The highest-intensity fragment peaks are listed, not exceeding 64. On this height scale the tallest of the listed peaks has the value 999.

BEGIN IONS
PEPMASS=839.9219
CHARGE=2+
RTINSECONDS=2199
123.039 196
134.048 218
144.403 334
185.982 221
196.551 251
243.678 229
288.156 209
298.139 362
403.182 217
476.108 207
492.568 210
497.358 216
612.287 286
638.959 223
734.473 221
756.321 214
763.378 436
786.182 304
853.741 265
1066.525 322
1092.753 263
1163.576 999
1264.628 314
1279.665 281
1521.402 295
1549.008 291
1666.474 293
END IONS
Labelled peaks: 763.38 [y7], 1066.53 [y10], 1163.58 [y11], 1264.63 [y12], 298.14 [b3-H2O], 288.16 [a3], 403.18 [int DSVT]
Proposed peptides:
- LDSVTPTTTPTESTTK, fairly confident
Formula: C70H119N17O30; Matched intensity: 36%; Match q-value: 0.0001; Order not fixed by the main ion series: L1-V4, P10-K16

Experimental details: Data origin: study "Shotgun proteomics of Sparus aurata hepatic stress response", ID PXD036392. Taxon: Sparus aurata. Conditions of this sample: material: liver; trial: hypoxia; time: 48 h. Protein digestion was performed with trypsin. Instrument = Q Exactive.